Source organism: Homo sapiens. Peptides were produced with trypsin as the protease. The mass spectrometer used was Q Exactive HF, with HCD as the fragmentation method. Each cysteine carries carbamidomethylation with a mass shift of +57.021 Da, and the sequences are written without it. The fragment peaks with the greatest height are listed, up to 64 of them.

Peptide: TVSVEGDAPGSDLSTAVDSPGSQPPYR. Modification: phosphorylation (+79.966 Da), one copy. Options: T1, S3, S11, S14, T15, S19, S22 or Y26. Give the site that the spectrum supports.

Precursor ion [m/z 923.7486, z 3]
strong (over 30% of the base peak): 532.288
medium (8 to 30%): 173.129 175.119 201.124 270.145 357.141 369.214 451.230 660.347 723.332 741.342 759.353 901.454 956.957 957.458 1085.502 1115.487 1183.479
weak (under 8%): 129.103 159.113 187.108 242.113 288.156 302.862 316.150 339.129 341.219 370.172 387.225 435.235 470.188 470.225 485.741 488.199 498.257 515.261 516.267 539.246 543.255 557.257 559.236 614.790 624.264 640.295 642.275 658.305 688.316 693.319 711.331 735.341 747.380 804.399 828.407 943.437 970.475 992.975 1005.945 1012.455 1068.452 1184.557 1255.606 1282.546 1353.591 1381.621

Site: S19. Peptide: TVSVEGDAPGSDLSTAVDS[Phospho]PGSQPPYR. It is S19, and not S22, that fits y8^2+ at 451.230, y6 at 747.380 and y8 at 901.454. The modification must be on S19, not on T15, to fit y9 at 1068.452, y11 at 1282.546 and y12 at 1353.591. Localization to S19 is in line with y9 at 1068.452, y11 at 1282.546 and y12 at 1353.591; localization to S14 is not.

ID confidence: confident
Marked peaks:
m/z 175.12: y1
m/z 435.24: y3
m/z 532.29: y4
m/z 660.35: y5
m/z 747.38: y6
m/z 804.40: y7
m/z 901.45: y8
m/z 451.23: y8^2+
m/z 1068.45: y9
m/z 1183.48: y10
m/z 1282.55: y11
m/z 1353.59: y12
m/z 1005.95: y19^2+
m/z 201.12: b2
m/z 288.16: b3
m/z 387.23: b4
m/z 516.27: b5
m/z 688.32: b7
m/z 759.35: b8
m/z 1115.49: b12
m/z 515.26: y4-NH3
m/z 970.48: y9-H3PO4
m/z 485.74: y9-H3PO4^2+
m/z 1085.50: y10-H3PO4
m/z 543.26: y10-H3PO4^2+
m/z 1255.61: y12-H3PO4
m/z 956.96: y19-H3PO4^2+
m/z 270.15: b3-H2O
m/z 369.21: b4-H2O
m/z 498.26: b5-H2O
m/z 741.34: b8-H2O
m/z 173.13: a2
m/z 159.11: int(VS-CO)
m/z 187.11: int(VS)
m/z 242.11: int(PGS)
m/z 316.15: int(SVE)
m/z 357.14: int(PGSD)
m/z 370.17: int(PGSQ)
m/z 470.23: int(PGSDL)
m/z 557.26: int(PGSDLS)
m/z 957.46: y19-H3PO4^2+ M+1